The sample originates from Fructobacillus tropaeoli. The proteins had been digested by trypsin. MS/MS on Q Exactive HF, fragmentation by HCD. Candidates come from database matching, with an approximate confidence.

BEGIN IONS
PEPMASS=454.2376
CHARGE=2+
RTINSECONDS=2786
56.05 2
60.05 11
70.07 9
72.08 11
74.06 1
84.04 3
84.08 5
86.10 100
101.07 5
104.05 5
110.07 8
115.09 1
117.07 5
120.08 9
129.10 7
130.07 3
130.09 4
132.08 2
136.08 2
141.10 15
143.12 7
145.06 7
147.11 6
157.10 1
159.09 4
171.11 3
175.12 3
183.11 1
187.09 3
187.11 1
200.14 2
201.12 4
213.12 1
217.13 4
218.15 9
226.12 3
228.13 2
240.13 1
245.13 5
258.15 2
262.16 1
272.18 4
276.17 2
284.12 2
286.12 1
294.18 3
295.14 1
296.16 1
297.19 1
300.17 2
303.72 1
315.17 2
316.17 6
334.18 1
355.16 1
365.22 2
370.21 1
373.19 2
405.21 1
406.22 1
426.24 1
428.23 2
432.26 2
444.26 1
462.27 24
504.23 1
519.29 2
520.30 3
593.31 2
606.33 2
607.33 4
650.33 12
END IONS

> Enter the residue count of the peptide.
Number of residues: 9.

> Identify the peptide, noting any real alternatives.
SGLGMPFAK [near certain, 99%]

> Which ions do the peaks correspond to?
{"a1": 60.05, "imm. P": 70.07, "imm. K-NH3": 84.08, "imm. L/I": 86.10, "imm. M": 104.05, "a2": 117.07, "imm. F": 120.08, "y1-H2O": 129.10, "y1-NH3": 130.09, "internal-GL-CO": 143.12, "b2": 145.06, "y1": 147.11, "internal-GL": 171.11, "y2-H2O": 200.14, "y2-NH3": 201.12, "internal-PF-CO": 217.13, "y2": 218.15, "internal-GLG": 228.13, "b3-H2O": 240.13, "internal-PF": 245.13, "b3": 258.15, "internal-GMP": 286.12, "b4": 315.17, "internal-PFA": 316.17, "y3": 365.22, "y4-H2O": 444.26, "y4": 462.27, "y5": 593.31, "y6": 650.33}

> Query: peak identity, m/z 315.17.
What appears at m/z 315.17 is b4, namely the first 4 residues (SGLG), charge 1+.

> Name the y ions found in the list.
y1, y2, y3, y4, y5 and y6.